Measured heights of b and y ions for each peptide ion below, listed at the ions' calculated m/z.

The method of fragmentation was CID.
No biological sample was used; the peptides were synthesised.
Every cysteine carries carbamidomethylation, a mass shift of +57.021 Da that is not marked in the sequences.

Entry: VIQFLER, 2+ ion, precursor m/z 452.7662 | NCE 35
{175.119, 60} <y1>
{213.160, 330} <b2>
{304.162, 110} <y2>
{341.218, 260} <b3>
{346.690, 250} <y5^2+>
{403.232, 50} <y6^2+>
{417.246, 110} <y3>
{488.287, 40} <b4>
{564.314, 430} <y4>
{601.371, 50} <b5>
{692.373, 1000} <y5>
{730.413, 40} <b6>
{805.457, 20} <y6>

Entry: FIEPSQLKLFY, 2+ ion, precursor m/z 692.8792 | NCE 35
{261.160, 310} <b2>
{329.150, 220} <y2>
{390.202, 310} <b3>
{442.234, 40} <y3>
{472.266, 20} <b8^2+>
{498.282, 90} <y8^2+>
{528.808, 130} <b9^2+>
{562.803, 120} <y9^2+>
{570.329, 160} <y4>
{574.287, 20} <b5>
{602.342, 390} <b10^2+>
{619.345, 30} <y10^2+>
{683.413, 90} <y5>
{702.346, 30} <b6>
{811.471, 30} <y6>
{815.430, 170} <b7>
{898.503, 30} <y7>
{943.525, 120} <b8>
{995.556, 1000} <y8>
{1056.609, 310} <b9>
{1124.599, 250} <y9>
{1203.677, 190} <b10>

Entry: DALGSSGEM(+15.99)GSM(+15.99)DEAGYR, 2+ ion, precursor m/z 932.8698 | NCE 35
{300.155, 27} <b3>
{338.182, 14} <y2>
{357.177, 68} <b4>
{395.204, 397} <y3>
{444.209, 55} <b5>
{466.241, 315} <y4>
{531.241, 82} <b6>
{574.721, 27} <y10^2+>
{588.262, 41} <b7>
{595.283, 205} <y5>
{667.753, 55} <y12^2+>
{710.310, 274} <y6>
{711.269, 68} <y13^2+>
{717.305, 82} <b8>
{754.785, 233} <y14^2+>
{783.296, 1000} <y15^2+>
{839.838, 835} <y16^2+>
{857.346, 288} <y7>
{864.340, 205} <b9>
{875.356, 96} <y17^2+>
{921.362, 55} <b10>
{944.378, 205} <y8>
{1001.399, 753} <y9>
{1008.394, 68} <b11>
{1148.435, 493} <y10>
{1155.429, 82} <b12>
{1270.456, 151} <b13>
{1277.477, 192} <y11>
{1334.499, 562} <y12>
{1399.499, 274} <b14>
{1421.531, 438} <y13>
{1470.536, 315} <b15>
{1508.563, 123} <y14>
{1527.557, 96} <b16>
{1565.584, 164} <y15>
{1690.621, 247} <b17>

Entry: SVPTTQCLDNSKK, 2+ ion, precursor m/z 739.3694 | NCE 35
{476.283, 30} <y4>
{547.269, 20} <y9^2+>
{646.319, 1000} <y11^2+>
{864.424, 20} <y7>
{992.483, 10} <y8>
{1002.456, 10} <b9>
{1093.531, 10} <y9>
{1291.631, 40} <y11>

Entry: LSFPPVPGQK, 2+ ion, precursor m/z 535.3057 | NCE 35
{201.123, 20} <b2>
{348.192, 70} <b3>
{361.713, 580} <y7^2+>
{429.246, 360} <y4>
{435.248, 1000} <y8^2+>
{445.245, 40} <b4>
{478.764, 20} <y9^2+>
{625.367, 140} <y6>
{641.366, 300} <b6>
{722.420, 940} <y7>
{869.488, 80} <y8>
{923.499, 20} <b9>
{956.520, 10} <y9>

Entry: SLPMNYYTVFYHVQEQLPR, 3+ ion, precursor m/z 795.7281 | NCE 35
{840.431, 111} <y13^2+>
{921.962, 56} <y14^2+>
{978.984, 111} <y15^2+>
{1093.030, 1000} <y17^2+>

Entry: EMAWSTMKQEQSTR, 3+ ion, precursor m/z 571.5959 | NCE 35
{310.654, 10} <y5^2+>
{363.199, 60} <y3>
{374.683, 20} <y6^2+>
{438.730, 70} <y7^2+>
{483.215, 10} <b8^2+>
{491.257, 100} <y4>
{504.251, 100} <y8^2+>
{518.207, 10} <b4>
{554.774, 190} <y9^2+>
{598.290, 1000} <y10^2+>
{620.300, 50} <y5>
{691.330, 110} <y11^2+>
{726.849, 170} <y12^2+>
{748.358, 30} <y6>

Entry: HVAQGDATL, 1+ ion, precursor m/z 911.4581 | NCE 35
{308.172, 30} <b3>
{436.230, 190} <b4>
{476.235, 50} <y5>
{493.252, 80} <b5>
{604.294, 220} <y6>
{608.279, 690} <b6>
{675.331, 780} <y7>
{679.316, 710} <b7>
{774.399, 80} <y8>
{780.363, 1000} <b8>

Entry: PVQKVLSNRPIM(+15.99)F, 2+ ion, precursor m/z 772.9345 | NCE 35
{313.122, 90} <y2>
{325.187, 190} <b3>
{376.737, 10} <b7^2+>
{453.282, 190} <b4>
{511.809, 10} <b9^2+>
{523.258, 180} <y4>
{552.350, 280} <b5>
{560.335, 20} <b10^2+>
{610.845, 60} <y10^2+>
{616.877, 190} <b11^2+>
{665.434, 460} <b6>
{674.874, 250} <y11^2+>
{679.360, 130} <y5>
{690.395, 660} <b12^2+>
{724.408, 140} <y12^2+>
{752.466, 150} <b7>
{793.403, 180} <y6>
{866.509, 70} <b8>
{880.435, 630} <y7>
{993.519, 1000} <y8>
{1022.611, 320} <b9>
{1092.587, 550} <y9>
{1220.682, 170} <y10>
{1232.747, 80} <b11>
{1348.741, 40} <y11>